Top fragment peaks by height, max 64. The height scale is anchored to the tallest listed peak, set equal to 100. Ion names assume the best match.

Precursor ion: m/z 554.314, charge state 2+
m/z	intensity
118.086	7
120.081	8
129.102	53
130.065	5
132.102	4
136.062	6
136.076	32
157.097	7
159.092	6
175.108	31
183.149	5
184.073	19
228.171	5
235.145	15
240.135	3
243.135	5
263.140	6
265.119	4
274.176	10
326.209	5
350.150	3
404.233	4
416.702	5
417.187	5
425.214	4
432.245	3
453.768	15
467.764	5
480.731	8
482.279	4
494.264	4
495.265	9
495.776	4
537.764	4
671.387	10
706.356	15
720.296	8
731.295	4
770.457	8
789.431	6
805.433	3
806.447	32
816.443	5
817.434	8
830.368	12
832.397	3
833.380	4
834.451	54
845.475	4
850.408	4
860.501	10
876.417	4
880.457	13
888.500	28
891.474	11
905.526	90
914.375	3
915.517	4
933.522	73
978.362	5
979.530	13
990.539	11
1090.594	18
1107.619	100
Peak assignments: 1107.62 = parent+, 905.53 = a7+, 933.52 = b7+, 834.45 = b6+, 136.08 = Y immonium, 175.11 = y2+, 880.46 = y7+, 979.53 = y8+, 990.54 = b8+, 671.39 = b5+, 274.18 = y3+, 157.10 = y2-H2O+, 118.09 = y1+, 159.09 = W immonium, 816.44 = b6-H2O+, 228.17 = b2+, 495.78 = b8++, 915.52 = b7-H2O+
Peptide matches:
1. KVKEWYVGV, very strong
Formula: C54H82N12O13 | Bond coverage: 6 of 8 | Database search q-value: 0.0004 | Measured neutral mass: 1106.613 Da

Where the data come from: Species sampled: Homo sapiens. Sample details: material: primary tumor tissue (colon); clinical group: colorectal adenocarcinoma; extract: HLA class I peptides (W6/32 immunoprecipitation). Which protease was used? None; the peptides were measured undigested. The experiment used Orbitrap Ascend as its mass spectrometer.